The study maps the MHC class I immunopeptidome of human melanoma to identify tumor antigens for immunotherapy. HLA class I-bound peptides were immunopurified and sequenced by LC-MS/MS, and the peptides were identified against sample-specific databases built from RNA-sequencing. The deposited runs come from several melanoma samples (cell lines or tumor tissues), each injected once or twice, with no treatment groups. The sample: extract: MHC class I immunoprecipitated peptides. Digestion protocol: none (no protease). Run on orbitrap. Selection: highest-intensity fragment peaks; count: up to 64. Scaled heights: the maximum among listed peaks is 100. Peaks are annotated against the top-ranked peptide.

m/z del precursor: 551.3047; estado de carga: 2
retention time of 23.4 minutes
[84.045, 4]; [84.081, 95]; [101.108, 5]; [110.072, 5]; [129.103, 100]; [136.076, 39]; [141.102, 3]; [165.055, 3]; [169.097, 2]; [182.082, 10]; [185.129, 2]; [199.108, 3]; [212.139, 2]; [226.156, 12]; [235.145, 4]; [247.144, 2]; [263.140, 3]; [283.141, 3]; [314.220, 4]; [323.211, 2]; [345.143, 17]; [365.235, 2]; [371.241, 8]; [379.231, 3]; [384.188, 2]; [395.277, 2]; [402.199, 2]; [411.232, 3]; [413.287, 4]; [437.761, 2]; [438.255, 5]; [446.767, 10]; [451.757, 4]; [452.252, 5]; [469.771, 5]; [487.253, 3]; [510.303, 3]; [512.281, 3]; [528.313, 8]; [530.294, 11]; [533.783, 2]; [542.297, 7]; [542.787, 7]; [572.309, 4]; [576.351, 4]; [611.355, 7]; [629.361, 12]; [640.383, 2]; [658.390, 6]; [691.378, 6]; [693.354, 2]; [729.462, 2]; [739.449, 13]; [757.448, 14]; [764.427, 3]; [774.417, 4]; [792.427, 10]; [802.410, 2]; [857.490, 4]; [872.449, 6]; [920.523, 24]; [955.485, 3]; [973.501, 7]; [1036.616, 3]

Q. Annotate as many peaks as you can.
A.
  182.082 y1
  345.143 y2
  572.309 y4
  872.449 y7
  973.501 y8
  487.253 y8^2
  402.199 b4
  530.294 b5
  658.390 b6
  379.231 b7^2
  920.523 b8
  955.485 y8-18
  212.139 b2-18
  384.188 b4-18
  512.281 b5-18
  640.383 b6-18
  739.449 b7-18
  451.757 b8-18^2
  452.252 b8-17^2
  101.108 a1
  542.297 parent-18^2
  542.787 parent-17^2
  314.220 int(GKK)
  413.287 int(GKKV)
  84.081 imm(K-17)
  136.076 imm(Y)

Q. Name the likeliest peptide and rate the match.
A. KTDGKKVYY 0.99

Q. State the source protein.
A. Calpain-7 (CAPN7, Q9Y6W3), residues 612 to 620.